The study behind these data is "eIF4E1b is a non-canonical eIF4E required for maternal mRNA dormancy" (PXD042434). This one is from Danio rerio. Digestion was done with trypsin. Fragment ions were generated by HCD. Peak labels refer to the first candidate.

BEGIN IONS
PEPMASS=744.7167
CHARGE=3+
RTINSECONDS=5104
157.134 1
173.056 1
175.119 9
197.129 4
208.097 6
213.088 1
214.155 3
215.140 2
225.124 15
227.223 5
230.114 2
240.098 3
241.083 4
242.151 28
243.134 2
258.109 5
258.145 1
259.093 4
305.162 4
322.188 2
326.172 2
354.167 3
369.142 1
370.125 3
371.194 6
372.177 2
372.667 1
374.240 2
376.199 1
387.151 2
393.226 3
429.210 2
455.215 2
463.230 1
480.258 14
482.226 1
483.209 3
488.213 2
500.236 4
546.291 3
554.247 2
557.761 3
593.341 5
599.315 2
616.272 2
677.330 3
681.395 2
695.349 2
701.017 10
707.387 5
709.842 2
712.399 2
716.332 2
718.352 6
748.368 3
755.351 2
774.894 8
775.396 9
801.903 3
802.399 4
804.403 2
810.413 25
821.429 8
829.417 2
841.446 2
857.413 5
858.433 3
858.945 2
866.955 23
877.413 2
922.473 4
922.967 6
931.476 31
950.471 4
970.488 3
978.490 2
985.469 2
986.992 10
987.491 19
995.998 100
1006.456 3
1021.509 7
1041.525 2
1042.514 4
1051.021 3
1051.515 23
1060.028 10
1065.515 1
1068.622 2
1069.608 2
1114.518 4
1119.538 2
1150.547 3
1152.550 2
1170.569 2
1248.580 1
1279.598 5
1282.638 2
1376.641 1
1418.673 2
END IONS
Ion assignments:
- y1 +R, 175.119
- y2 +F, 322.188
- y3 +A, 393.226
- y4 +S, 480.258
- y5 +L, 593.341
- y6 +N, 707.387
- y7 +N, 821.429
- y8 +E, 950.471
- y9 +A, 1021.509
- y10 +E, 1150.547
- y11 +E, 1279.598
- y12++ +R, 718.352
- y13++ +L, 774.894
- y14++ +A, 810.413
- y15++ +I, 866.955
- y16++ +E, 931.476
- y17++ +E, 995.998
- y18++ +Q, 1060.028
- b2 +LQ, 242.151
- b3 +E, 371.194
- b4 +E, 500.236
- y2-NH3, 305.162
- y3-NH3, 376.199
- y4-NH3, 463.230
- y7-NH3, 804.403
- y12-NH3, 1418.673
- y12-NH3++, 709.842
- y14-NH3++, 801.903
- y16-H2O++, 922.473
- y16-NH3++, 922.967
- y17-H2O++, 986.992
- y17-NH3++, 987.491
- y18-H2O++, 1051.021
- y18-NH3++, 1051.515
- b2-NH3, 225.124
- b3-NH3, 354.167
- b4-H2O, 482.226
- b4-NH3, 483.209
- a2, 214.155
- internal-EI-CO, 215.140
- internal-QE-CO, 230.114
- internal-QE-H2O, 240.098
- internal-EE-H2O, 241.083
- internal-EI, 243.134
- internal-QE, 258.109
- internal-EE, 259.093
- internal-QEE-H2O, 369.142
- internal-EEI, 372.177
- internal-QEE, 387.151
- internal-NNLS, 429.210
- y13++ 13C, 775.396
- y14-NH3++ 13C, 802.399
Sequence: LQEEIALREEAENNLSAFR
Est. probability: 99%
Other possibilities: none
Molecular formula: C95H154N28O34 | Calculated mass: 2231.1182 Da | Intensity explained: 79% | Bonds covered: 18 of 18 | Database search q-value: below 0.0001 | Source protein: Desmin b (desmb, Q05AI8) | Taxon: Danio rerio | Precursor neutral mass: 2231.128 Da | Residues the ladder does not order: none